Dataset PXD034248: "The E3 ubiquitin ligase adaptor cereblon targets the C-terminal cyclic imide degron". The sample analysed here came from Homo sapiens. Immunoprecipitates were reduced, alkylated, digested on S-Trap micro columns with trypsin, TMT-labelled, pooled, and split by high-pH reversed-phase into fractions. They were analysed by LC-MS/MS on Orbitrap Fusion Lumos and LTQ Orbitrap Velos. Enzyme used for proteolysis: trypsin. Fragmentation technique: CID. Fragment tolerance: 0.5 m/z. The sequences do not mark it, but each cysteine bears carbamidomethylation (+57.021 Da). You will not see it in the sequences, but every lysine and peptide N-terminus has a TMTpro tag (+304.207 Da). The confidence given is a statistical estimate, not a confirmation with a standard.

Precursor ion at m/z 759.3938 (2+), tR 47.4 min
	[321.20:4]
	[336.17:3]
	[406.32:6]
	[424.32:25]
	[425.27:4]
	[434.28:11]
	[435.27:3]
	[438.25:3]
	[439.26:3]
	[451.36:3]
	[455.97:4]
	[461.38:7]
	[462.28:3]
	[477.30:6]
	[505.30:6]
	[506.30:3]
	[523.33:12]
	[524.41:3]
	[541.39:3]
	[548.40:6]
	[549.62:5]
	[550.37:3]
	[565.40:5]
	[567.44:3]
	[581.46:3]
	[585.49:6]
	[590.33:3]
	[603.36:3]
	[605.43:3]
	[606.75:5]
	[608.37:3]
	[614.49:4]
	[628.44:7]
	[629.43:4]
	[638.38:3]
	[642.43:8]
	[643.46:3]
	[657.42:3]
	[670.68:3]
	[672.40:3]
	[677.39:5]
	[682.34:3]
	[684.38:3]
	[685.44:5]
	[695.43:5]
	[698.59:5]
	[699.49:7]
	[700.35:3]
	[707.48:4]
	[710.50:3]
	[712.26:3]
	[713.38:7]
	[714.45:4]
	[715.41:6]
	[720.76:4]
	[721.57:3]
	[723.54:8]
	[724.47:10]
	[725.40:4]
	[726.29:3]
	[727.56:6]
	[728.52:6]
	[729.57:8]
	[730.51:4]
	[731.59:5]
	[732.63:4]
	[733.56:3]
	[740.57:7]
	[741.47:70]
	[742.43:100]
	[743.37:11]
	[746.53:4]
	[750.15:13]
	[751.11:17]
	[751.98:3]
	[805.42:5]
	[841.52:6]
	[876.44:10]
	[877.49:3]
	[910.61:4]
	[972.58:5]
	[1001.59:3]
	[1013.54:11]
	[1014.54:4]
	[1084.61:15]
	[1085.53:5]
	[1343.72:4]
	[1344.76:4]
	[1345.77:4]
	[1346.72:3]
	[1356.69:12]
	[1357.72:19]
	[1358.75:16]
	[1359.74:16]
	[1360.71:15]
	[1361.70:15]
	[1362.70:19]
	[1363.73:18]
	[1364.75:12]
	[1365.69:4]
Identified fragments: y5 = 590.33, y6 +S = 677.39, y7 +Q = 805.42, y8 +A = 876.44, y9 +H = 1013.54, y10 +A = 1084.61, b1 +E = 434.28, b2 +A = 505.30, b3 +H = 642.43, b4 +A = 713.38, b5 +Q = 841.52, b10 = 1343.72, b4-H2O = 695.43, b6-H2O = 910.61, a1 = 406.32, a3 = 614.49, a4 = 685.44, b1 isotope = 435.27, b3 isotope = 643.46, b4 isotope = 714.45, y8 isotope = 877.49, y9 isotope = 1014.54, y10 isotope = 1085.53, b10 isotope = 1344.76
Sequence: EAHAQSIGMNR - 99%
Mods: only the fixed ones
Chemical formula: C56[13C]7H105N19[15N]2O20S
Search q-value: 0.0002
Protein: DNA replication licensing factor MCM3 (MCM3, P25205)
Location: 757-767
Species: Homo sapiens
Order not shown by the fragments: I7-N10